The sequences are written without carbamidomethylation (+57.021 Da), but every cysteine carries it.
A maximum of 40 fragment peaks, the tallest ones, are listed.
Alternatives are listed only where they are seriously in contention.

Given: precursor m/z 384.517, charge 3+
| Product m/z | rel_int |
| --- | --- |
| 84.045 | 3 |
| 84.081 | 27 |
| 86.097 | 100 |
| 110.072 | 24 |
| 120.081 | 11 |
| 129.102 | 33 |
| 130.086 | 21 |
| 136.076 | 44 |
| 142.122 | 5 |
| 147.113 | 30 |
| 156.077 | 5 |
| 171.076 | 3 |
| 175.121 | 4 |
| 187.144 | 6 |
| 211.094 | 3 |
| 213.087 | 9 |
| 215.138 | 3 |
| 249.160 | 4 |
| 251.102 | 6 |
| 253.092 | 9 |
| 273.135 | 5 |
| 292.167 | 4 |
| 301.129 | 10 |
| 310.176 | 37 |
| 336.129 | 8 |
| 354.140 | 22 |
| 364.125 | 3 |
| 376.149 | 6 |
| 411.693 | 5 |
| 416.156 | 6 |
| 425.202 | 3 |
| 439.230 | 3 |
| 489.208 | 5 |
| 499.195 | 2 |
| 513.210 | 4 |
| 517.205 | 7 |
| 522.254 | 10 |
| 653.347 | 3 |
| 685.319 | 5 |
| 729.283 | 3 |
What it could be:
  ITDHYPDYK 50%
  LTDHYPDYK 50%
Precursor neutral mass: 1150.529 Da
Fragment matches for the leading candidate:
imm K-NH3	84.081
imm L/I	86.097
imm H	110.072
y1-H2O	129.102
y1-NH3	130.086
imm Y	136.076
y1	147.113
a2	187.144
int PD	213.087
b2	215.138
int DH	253.092
int HY-CO	273.135
y2-H2O	292.167
int HY	301.129
y2	310.176
int TDH-H2O	336.129
int TDH	354.140
int YPD	376.149
y6^2	411.693
int DHY	416.156
y3	425.202
int DHYP	513.210
int TDHY	517.205
y4	522.254
y5	685.319

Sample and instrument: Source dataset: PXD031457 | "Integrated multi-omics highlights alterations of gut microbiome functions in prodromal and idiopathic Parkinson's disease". The enzyme used for digestion was trypsin. Acquired on Q Exactive HF.